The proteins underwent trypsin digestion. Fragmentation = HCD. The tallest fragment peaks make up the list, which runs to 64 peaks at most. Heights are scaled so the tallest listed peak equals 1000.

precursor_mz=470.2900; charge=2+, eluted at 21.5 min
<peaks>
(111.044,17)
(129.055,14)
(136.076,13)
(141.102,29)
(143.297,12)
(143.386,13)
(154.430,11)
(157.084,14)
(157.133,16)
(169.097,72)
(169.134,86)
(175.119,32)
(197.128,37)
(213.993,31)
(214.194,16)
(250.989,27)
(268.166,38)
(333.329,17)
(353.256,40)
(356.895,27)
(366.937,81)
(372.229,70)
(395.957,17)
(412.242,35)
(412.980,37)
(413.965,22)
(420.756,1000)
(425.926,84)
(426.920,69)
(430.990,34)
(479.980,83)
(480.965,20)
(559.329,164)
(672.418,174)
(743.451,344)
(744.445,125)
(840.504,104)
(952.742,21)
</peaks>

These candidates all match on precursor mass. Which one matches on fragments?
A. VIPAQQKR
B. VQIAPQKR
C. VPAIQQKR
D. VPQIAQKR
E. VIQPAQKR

The answer is C. Matched b and y ions by option: 4 for A, 3 for B, 9 for C, 6 for D and 3 for E.

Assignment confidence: 99%
Ions assigned:
int. PA-CO	141.102
int. PA	169.097
a2	169.134
y1	175.119
b2	197.128
b3	268.166
y6²⁺	372.229
y7-NH3²⁺	412.242
y7²⁺	420.756
y4	559.329
y5	672.418
y6	743.451
y7	840.504